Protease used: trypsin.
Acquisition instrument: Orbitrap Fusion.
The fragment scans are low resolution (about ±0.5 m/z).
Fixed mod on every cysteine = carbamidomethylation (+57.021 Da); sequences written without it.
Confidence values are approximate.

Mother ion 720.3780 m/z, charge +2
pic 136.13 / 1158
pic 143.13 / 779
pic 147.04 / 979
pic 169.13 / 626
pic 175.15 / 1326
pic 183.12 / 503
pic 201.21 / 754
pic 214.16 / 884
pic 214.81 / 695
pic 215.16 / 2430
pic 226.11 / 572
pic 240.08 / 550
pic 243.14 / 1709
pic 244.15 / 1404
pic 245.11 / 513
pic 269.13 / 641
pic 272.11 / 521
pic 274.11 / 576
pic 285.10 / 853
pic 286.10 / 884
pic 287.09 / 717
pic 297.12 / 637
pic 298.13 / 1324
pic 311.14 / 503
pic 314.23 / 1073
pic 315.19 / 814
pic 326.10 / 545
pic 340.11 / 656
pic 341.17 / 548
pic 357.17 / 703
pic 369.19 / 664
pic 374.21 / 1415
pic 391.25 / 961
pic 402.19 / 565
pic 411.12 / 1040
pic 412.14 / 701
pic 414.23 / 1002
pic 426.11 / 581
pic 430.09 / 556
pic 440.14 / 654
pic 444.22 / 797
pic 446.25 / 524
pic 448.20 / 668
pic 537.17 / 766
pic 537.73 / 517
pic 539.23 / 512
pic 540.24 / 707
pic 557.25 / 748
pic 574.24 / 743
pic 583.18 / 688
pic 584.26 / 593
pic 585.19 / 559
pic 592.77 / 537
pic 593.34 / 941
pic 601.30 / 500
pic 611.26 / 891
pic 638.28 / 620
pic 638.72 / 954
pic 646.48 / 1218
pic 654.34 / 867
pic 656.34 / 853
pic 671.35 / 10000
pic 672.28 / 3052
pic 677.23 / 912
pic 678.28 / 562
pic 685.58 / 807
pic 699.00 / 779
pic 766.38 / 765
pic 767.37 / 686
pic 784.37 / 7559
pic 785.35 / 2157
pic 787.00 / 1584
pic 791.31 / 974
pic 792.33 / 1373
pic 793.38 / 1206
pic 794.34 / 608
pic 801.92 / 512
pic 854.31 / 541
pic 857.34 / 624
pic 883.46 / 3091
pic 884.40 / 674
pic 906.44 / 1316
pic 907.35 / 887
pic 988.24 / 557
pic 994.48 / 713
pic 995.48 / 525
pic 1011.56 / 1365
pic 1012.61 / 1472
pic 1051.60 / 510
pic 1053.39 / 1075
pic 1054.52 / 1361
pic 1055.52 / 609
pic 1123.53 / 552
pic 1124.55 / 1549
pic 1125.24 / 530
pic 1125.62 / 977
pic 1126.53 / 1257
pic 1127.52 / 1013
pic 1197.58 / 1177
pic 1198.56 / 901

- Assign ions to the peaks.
  y1 (175.15), y3 (374.21), y5 (574.24), y6 (671.35), y7 (784.37), y8 (883.46), y9 (1011.56), y10 (1126.53), y11 (1197.58), b2 (243.14), b3 (314.23), b6 (656.34), y2-H2O (285.10), y3-NH3 (357.17), y6-NH3 (654.34), y7-H2O (766.38), y9-NH3 (994.48), b4-H2O (411.12), b5-H2O (539.23), b5-NH3 (540.24), b6-H2O (638.28), a2 (215.16), a3 or y2-NH3 (286.10), y6 13C (672.28), y7 13C (785.35), y8 13C (884.40), y9-NH3 13C (995.48), y10 13C (1127.52), y11 13C (1198.56)

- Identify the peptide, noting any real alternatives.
  1. LEADQVLPAEAQR | firm